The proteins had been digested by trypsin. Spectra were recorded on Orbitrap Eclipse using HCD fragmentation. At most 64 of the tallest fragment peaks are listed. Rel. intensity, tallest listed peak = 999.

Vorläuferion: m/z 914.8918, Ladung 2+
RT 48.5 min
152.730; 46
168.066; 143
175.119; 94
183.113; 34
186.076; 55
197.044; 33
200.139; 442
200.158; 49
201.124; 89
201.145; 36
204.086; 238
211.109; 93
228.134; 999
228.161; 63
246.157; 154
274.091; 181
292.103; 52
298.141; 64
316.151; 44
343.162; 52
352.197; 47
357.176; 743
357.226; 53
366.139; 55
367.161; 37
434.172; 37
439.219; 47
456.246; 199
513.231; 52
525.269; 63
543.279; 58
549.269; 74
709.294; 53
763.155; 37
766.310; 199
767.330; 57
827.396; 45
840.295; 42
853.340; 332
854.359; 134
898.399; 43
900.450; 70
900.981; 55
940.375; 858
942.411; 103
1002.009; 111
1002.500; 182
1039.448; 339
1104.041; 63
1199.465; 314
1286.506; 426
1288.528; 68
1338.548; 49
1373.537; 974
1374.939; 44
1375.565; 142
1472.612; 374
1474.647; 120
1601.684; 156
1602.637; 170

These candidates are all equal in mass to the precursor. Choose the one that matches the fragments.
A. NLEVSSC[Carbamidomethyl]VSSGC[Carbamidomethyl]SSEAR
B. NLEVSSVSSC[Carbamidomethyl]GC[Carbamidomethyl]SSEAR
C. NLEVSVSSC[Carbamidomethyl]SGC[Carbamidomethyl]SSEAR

Candidate A: NLEVSSC[Carbamidomethyl]VSSGC[Carbamidomethyl]SSEAR. Matching b and y ions: 17 for A, 14 for B and 14 for C.

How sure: 99%
Interpreted peaks: b_2 228.13 | y_13 1373.54 | y_9 940.38 | b_3 357.18 | a_2 200.14 | y_12 1286.51 | y_14 1472.61 | y_10 1039.45 | y_8 853.34 | y_11 1199.47 | y_7 766.31 | b_4 456.25 | y_15 1601.68 | y_2 246.16 | y_1 175.12 | b_2-NH3 211.11 | y_5 549.27 | int EVS-H2O 298.14 | b_5-H2O 525.27 | b_5 543.28 | y_6 709.29 | b_4-NH3 439.22 | int EVS 316.15 | int VSSC[Carbamidomethyl] 434.17